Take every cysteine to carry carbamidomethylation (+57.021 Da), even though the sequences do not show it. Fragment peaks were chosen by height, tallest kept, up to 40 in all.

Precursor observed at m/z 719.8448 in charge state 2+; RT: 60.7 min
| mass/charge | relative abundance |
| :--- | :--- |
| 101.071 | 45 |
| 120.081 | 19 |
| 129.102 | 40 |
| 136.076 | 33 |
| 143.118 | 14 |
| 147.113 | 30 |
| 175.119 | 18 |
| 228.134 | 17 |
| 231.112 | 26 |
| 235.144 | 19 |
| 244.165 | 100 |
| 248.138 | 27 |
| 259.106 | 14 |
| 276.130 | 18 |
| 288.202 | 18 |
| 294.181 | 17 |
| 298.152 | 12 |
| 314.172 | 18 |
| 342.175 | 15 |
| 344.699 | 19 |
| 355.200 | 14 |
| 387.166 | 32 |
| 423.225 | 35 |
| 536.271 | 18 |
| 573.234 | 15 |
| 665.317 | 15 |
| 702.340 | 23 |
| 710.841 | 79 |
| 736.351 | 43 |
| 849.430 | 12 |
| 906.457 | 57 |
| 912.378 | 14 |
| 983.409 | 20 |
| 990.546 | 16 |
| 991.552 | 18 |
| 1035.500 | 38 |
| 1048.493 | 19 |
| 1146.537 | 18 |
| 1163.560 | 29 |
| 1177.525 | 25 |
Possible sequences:
* QFQEGLAEYEPK [very strong]
Mods: none
Elemental formula: C65H95N15O22
Precursor neutral mass: 1437.675 Da
Residues whose order the peaks leave open: Q1-F2, Y9-E10
Peak annotations: y2 (244.165) | parent-18^2 (710.841) | y8 (906.457) | a1 (101.071) | y6 (736.351) | y1-18 (129.102) | y9 (1035.500) | Imm-Y (136.076) | b3-17 (387.166) | y1 (147.113) | y10 (1163.560) | a2 (248.138) | b10-18 (1177.525) | Imm-F (120.081) | b2 (276.130) | y4 (536.271) | int. LAE (314.172) | y10-17 (1146.537) | y5 (665.317) | b5-17 (573.234) | y3-18 (355.200) | b2-17 (259.106) | y7 (849.430)

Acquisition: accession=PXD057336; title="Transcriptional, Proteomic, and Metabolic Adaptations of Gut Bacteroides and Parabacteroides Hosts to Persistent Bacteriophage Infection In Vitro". Peptides were generated by digestion with trypsin. Fragment spectra were generated by HCD and measured on Orbitrap Exploris 480.